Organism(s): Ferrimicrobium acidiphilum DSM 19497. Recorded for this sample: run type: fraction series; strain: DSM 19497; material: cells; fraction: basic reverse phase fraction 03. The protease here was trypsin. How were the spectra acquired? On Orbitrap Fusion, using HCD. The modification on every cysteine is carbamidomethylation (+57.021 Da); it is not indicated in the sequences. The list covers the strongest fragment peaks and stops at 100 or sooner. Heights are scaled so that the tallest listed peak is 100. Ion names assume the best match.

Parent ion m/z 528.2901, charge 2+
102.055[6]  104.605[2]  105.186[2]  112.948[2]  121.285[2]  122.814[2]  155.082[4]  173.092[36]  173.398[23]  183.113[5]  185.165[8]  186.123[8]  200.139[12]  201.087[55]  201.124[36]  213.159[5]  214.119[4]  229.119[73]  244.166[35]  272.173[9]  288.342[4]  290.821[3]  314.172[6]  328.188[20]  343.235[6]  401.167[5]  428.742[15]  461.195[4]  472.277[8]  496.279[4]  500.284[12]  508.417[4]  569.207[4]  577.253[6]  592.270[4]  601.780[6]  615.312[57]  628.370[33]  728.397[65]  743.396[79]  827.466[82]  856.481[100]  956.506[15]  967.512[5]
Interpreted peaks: 272.173 y2, 500.284 y4, 615.312 y5, 728.397 y6, 827.466 y7, 956.506 y8, 229.119 b2, 328.188 b3, 201.124 a2, 185.165 int. VI-28, 213.159 int. VI, 102.055 immonium E
Peptide call: VEVIDEVPR
Confidence: high
Next best: nothing close
PTMs: none
Chemical formula: C46H78N12O16
Intensity explained: 44%
Backbone bonds with an ion: 6 of 8
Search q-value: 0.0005
Protein: Long-chain-fatty-acid--CoA ligase (FEAC_00250, A0A0D8FY06)
Position in protein: 502-510
Protein's organism: Ferrimicrobium acidiphilum
Measured neutral mass: 1054.566 Da